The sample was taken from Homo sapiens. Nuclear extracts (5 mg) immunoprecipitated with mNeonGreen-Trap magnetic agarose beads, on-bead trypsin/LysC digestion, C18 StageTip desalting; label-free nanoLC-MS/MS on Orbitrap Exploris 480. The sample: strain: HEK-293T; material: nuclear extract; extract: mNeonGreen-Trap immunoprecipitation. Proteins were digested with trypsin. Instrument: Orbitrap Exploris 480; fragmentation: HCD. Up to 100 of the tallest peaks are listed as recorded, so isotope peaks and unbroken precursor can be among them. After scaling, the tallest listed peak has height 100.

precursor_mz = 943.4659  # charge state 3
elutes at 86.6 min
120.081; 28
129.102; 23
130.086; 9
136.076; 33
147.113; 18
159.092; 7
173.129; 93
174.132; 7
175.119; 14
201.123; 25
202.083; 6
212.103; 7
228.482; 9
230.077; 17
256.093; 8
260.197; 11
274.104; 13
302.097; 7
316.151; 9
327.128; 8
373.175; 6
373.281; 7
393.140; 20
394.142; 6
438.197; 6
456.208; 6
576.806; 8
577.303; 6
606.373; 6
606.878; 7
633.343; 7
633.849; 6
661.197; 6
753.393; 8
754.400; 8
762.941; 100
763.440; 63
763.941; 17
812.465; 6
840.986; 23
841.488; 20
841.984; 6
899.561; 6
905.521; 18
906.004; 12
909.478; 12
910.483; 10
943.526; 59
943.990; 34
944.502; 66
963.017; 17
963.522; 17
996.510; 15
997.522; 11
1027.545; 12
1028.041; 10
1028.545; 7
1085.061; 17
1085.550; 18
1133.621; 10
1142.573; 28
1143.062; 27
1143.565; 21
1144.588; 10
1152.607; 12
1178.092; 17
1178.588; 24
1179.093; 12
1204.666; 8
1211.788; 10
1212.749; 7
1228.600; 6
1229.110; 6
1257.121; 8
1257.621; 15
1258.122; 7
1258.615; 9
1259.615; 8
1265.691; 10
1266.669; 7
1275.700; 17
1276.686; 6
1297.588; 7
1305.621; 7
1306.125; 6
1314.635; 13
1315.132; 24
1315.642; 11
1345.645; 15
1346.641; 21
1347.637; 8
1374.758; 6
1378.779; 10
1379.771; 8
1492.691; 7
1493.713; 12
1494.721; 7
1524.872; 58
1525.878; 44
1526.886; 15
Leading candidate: SIDGTADDEDEGVPTDQAIRAGLELLK
Assignment confidence: very strong, 99%
Other possibilities: none in contention
Mods: none
Monoisotopic mass: 2827.3723 Da
Error: +1.3 ppm
Explained intensity: 56%
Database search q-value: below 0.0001
Source protein: Sister chromatid cohesion protein PDS5 homolog B (PDS5B, Q9NTI5)
Protein's organism: Homo sapiens
Neutral mass: 2827.376 Da
Ion assignments:
| m/z | ion |
|---|---|
| 147.11 | y1 +K |
| 260.20 | y2 +L |
| 373.28 | y3 +L |
| 899.56 | y8 |
| 606.37 | y11^2+ +QAI |
| 1524.87 | y14 +PTD |
| 762.94 | y14^2+ |
| 812.47 | y15^2+ +V |
| 840.99 | y16^2+ +G |
| 905.52 | y17^2+ +E |
| 963.02 | y18^2+ +D |
| 1027.55 | y19^2+ +E |
| 1085.06 | y20^2+ +D |
| 1142.57 | y21^2+ +D |
| 1178.09 | y22^2+ +A |
| 1228.60 | y23^2+ +T |
| 1257.12 | y24^2+ +G |
| 1314.64 | y25^2+ +D |
| 201.12 | b2 +SI |
| 316.15 | b3 +D |
| 373.18 | b4 +G |
| 129.10 | y1-H2O |
| 130.09 | y1-NH3 |
| 1305.62 | y25-H2O^2+ |
| 456.21 | b5-H2O |
| 173.13 | a2 |
| 256.09 | internal-DGT-H2O |
| 274.10 | internal-DGT |
| 302.10 | internal-ADD |
| 174.13 | a2 13C |
| 606.88 | y11^2+ 13C |
| 763.44 | y14^2+ 13C |
| 763.94 | y14^2+ 13C2 |
| 841.49 | y16^2+ 13C |
| 841.98 | y16^2+ 13C2 |
| 963.52 | y18^2+ 13C |
| 1028.04 | y19^2+ 13C |
| 1028.55 | y19^2+ 13C2 |
| 1178.59 | y22^2+ 13C |
| 1179.09 | y22^2+ 13C2 |
| 1229.11 | y23^2+ 13C |
| 1257.62 | y24^2+ 13C |
| 1258.12 | y24^2+ 13C2 |
| 1258.62 | y24^2+ 13C3 |
| 1306.13 | y25-H2O^2+ 13C |
| 1315.13 | y25^2+ 13C |
| 1315.64 | y25^2+ 13C2 |
| 1525.88 | y14 13C |
| 1526.89 | y14 13C2 |